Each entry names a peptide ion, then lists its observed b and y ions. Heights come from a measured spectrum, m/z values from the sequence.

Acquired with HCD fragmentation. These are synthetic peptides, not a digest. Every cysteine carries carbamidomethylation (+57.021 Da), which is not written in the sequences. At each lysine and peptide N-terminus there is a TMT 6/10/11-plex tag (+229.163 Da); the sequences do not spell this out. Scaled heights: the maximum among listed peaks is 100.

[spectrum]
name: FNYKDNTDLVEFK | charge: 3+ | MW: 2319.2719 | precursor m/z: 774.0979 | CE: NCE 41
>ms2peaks
376.276; 49 "y1"
377.239; 16 "b1"
491.282; 21 "b2"
506.305; 6 "b4²⁺"
523.344; 45 "y2"
563.818; 36 "b5²⁺"
620.840; 9 "b6²⁺"
652.387; 32 "y3"
654.345; 10 "b3"
655.346; 3 "y9²⁺"
671.364; 11 "b7²⁺"
728.877; 100 "b8²⁺"
751.455; 17 "y4"
785.419; 13 "b9²⁺"
834.953; 4 "b10²⁺"
864.539; 22 "y5"
899.475; 4 "b11²⁺"
972.528; 7 "y12²⁺"
973.009; 3 "b12²⁺"
979.566; 6 "y6"
1126.630; 4 "b5"
1194.657; 7 "y8"
1309.684; 5 "y9"
1456.747; 10 "b8"
1569.831; 2 "b9"

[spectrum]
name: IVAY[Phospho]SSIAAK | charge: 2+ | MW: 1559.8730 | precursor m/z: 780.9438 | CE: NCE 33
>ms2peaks
343.254; 100 "b1"
376.276; 28 "y1"
442.323; 23 "b2"
447.313; 14 "y2"
513.360; 9 "b3"
518.350; 16 "y3"
631.434; 4 "y4"
718.466; 5 "y5"
756.389; 5 "b4"
805.498; 7 "y6"
843.422; 4 "b5"
930.453; 2 "b6"
1043.538; 3 "b7"
1048.528; 5 "y7"
1114.575; 8 "b8"
1119.565; 13 "y8"
1185.612; 6 "b9"

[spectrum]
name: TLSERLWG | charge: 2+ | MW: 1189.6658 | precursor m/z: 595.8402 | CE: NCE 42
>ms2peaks
262.119; 36 "y2"
331.218; 68 "b1"
375.203; 6 "y3"
408.742; 100 "b5²⁺"
444.302; 70 "b2"
465.285; 10 "b6²⁺"
531.334; 81 "b3"
558.324; 5 "b7²⁺"
660.377; 68 "b4"
747.378; 22 "y6"
816.478; 2 "b5"
860.462; 25 "y7"

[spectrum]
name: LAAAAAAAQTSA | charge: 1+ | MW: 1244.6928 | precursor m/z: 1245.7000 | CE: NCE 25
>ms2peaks
343.254; 10 "b1"
406.193; 2 "y4"
414.291; 15 "b2"
477.230; 2 "y5"
485.328; 21 "b3"
556.366; 35 "b4"
619.305; 2 "y7"
627.403; 57 "b5"
690.342; 2 "y8"
698.440; 81 "b6"
761.379; 2 "y9"
769.477; 100 "b7"
832.416; 2 "y10"
840.514; 91 "b8"
903.453; 2 "y11"
968.573; 78 "b9"
1069.620; 52 "b10"
1156.652; 21 "b11"

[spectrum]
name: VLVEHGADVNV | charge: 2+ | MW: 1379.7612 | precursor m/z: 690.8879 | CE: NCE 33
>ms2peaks
232.129; 5 "y2"
329.239; 2 "b1"
404.250; 11 "b5²⁺"
432.761; 18 "b6²⁺"
442.323; 3 "b2"
468.279; 13 "b7²⁺"
525.793; 100 "b8²⁺"
541.391; 5 "b3"
575.327; 21 "b9²⁺"
632.348; 23 "b10²⁺"
670.434; 16 "b4"
711.342; 2 "y7"
807.493; 6 "b5"
864.514; 2 "b6"
935.551; 1 "b7"
1050.578; 3 "b8"
1149.646; 1 "b9"

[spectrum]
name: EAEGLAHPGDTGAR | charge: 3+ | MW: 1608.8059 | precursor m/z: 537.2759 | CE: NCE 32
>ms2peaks
175.119; 4 "y1"
337.167; 28 "y7²⁺"
359.213; 1 "b1"
404.225; 19 "y4"
405.696; 11 "y8²⁺"
430.250; 1 "b2"
441.215; 2 "y9²⁺"
469.251; 22 "b7²⁺"
519.252; 3 "y5"
526.268; 2 "y11²⁺"
559.292; 4 "b3"
576.274; 12 "y6"
603.801; 7 "b10²⁺"
616.314; 13 "b4"
673.326; 100 "y7"
682.836; 2 "b12²⁺"
718.354; 2 "b13²⁺"
729.398; 25 "b5"
800.435; 69 "b6"
810.385; 4 "y8"
881.422; 1 "y9"
937.494; 5 "b7"

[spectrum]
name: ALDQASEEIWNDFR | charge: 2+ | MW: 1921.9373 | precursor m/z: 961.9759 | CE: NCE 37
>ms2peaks
175.119; 18 "y1"
301.207; 33 "b1"
322.187; 100 "y2"
414.291; 13 "b2"
437.214; 3 "y3"
529.318; 53 "b3"
551.257; 3 "y4"
657.377; 15 "b4"
728.414; 12 "b5"
737.337; 6 "y5"
815.446; 6 "b6"
850.421; 8 "y6"
944.489; 10 "b7"
979.463; 5 "y7"
1073.531; 21 "b8"
1108.506; 2 "y8"
1186.615; 8 "b9"
1195.538; 5 "y9"
1266.575; 5 "y10"
1372.695; 1 "b10"
1394.634; 10 "y11"
1509.661; 4 "y12"
1601.765; 3 "b12"
1622.745; 3 "y13"
1748.833; 2 "b13"

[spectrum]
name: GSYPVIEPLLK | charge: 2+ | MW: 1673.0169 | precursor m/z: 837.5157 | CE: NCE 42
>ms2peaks
287.192; 28 "b1"
374.224; 100 "b2"
376.276; 69 "y1"
489.360; 35 "y2"
537.287; 90 "b3"
602.444; 6 "y3"
634.340; 15 "b4"
699.497; 63 "y4"
733.408; 46 "b5"
828.539; 10 "y5"
846.492; 17 "b6"
941.623; 5 "y6"
975.535; 15 "b7"
1072.588; 2 "b8"
1137.745; 5 "y8"
1185.672; 2 "b9"

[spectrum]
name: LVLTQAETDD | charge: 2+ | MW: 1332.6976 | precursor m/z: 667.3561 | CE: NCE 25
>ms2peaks
134.045; 6 "y1"
249.072; 38 "y2"
343.254; 7 "b1"
350.119; 47 "y3"
442.323; 15 "b2"
479.162; 12 "y4"
550.199; 8 "y5"
555.407; 46 "b3"
656.454; 37 "b4"
784.513; 88 "b5"
855.550; 73 "b6"
984.593; 100 "b7"
1085.640; 23 "b8"